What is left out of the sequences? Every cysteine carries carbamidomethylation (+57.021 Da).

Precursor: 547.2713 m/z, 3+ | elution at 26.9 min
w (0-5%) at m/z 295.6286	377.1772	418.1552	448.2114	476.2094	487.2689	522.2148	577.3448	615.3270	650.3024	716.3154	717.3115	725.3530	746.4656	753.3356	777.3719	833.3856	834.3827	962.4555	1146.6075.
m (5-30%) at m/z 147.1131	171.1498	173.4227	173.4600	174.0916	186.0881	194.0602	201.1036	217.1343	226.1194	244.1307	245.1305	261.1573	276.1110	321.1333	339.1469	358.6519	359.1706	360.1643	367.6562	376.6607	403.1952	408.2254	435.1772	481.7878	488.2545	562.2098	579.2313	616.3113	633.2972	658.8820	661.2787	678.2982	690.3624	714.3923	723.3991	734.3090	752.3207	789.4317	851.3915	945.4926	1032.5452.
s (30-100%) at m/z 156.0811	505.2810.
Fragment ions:
mz,ion
147.1131,y1
261.1573,y2
408.2254,y3
505.2810,y4
690.3624,y6
789.4317,y7
1032.5452,y10
1146.6075,y11
752.3207,b7
376.6607,b7^2+
851.3915,b8
244.1307,y2-17
487.2689,y4-18
488.2545,y4-17
616.3113,y5-17
339.1469,b3-18
476.2094,b4-18
295.6286,b5-18^2+
734.3090,b7-18
367.6562,b7-18^2+
833.3856,b8-18
201.1036,a1
834.3827,b8-18 isotope
First choice: [Acetyl]-WAGHNSGVVGQPFNK
Estimated confidence: 90%
Modified residues: acetylation on the N-terminus; Chemical formula: C74H106N22O21; Monoisotopic mass: 1638.7903 Da; Error: +1.1 ppm; Intensity explained: 42%; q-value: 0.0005; Source protein: Major outer membrane protein (HMPREF0397_1003, D5RCR8); Organism: Fusobacterium nucleatum; Measured neutral mass: 1638.792 Da; Order not fixed by the main ion series: W1-H4, S6-G7, G10-Q11

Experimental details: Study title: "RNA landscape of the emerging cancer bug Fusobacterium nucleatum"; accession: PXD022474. The analysed material came from Fusobacterium nucleatum subsp. nucleatum ATCC 23726. Digest: trypsin. The peptide ions were fragmented by HCD; the mass spectrometer was Orbitrap Fusion.